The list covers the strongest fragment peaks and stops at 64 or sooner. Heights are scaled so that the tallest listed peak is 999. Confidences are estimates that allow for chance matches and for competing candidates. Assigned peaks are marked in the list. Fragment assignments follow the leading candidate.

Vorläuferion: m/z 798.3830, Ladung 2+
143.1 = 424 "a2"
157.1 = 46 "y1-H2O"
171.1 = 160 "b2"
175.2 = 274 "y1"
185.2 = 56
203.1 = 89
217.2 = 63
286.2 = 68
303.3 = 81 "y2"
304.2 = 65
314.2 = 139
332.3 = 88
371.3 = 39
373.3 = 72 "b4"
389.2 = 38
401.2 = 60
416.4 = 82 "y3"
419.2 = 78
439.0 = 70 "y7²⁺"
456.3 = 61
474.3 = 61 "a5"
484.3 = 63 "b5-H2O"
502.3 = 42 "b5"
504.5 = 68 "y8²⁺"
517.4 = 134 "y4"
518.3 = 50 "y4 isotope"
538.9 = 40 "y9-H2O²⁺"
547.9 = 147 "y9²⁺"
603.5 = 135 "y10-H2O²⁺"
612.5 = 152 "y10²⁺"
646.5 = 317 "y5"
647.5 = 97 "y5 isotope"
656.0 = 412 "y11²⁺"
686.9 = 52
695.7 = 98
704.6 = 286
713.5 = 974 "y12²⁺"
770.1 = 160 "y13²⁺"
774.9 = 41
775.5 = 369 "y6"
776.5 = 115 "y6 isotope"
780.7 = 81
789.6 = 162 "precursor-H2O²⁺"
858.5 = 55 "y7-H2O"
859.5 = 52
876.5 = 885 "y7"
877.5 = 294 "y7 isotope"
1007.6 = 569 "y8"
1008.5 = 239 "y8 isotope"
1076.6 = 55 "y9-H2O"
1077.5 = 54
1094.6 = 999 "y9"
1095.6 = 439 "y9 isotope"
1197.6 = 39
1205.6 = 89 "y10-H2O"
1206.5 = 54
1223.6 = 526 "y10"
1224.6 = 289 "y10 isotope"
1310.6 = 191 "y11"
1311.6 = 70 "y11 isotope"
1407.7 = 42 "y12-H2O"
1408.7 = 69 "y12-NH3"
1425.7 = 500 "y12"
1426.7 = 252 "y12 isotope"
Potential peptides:
1) GLN(deam)SESMTEETLKR (0.99)
Formula: C64H110N18O27S | Intensity explained: 87% | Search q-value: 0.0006 | From protein: Carbamoyl-phosphate synthase [ammonia], mitochondrial (CPS1, P31327) | Protein's organism: Homo sapiens | Precursor neutral mass: 1594.751 Da | Stretches of unproven order: none

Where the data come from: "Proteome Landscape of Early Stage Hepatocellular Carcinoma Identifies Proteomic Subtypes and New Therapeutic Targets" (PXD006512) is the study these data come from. The material is from Homo sapiens. Digestion: trypsin. Instrument: Orbitrap Fusion; fragmentation: HCD. Fragment m/z values are accurate only to about 0.5.